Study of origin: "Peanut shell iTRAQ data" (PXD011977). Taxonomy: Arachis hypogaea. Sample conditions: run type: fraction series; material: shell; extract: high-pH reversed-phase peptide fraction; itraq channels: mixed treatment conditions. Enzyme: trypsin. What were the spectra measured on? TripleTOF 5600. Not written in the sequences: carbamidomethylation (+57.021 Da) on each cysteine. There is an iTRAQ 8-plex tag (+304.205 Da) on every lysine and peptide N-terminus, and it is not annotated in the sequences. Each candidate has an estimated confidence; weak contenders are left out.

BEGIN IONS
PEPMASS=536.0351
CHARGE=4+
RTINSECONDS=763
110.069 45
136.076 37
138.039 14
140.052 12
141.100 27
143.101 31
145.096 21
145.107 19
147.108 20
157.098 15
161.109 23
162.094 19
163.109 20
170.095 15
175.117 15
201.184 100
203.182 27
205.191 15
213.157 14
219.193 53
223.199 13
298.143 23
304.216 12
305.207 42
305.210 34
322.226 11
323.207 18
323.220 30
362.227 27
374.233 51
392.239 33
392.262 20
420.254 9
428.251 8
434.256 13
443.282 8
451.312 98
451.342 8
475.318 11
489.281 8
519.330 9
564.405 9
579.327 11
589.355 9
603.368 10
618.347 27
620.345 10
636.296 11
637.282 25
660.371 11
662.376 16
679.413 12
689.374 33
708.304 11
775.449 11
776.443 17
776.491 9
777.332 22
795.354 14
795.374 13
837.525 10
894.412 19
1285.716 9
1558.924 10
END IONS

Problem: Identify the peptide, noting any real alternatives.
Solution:
  GCDASVLVASTPNNK: 99%

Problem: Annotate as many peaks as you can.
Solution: 451.312 y1, 776.443 y4, 362.227 b1, 637.282 b3, 708.304 b4, 795.354 b5, 894.412 b6, 662.376 y3-17, 777.332 b5-18, 305.207 cleaved tag

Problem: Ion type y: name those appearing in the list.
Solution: y1 and y4.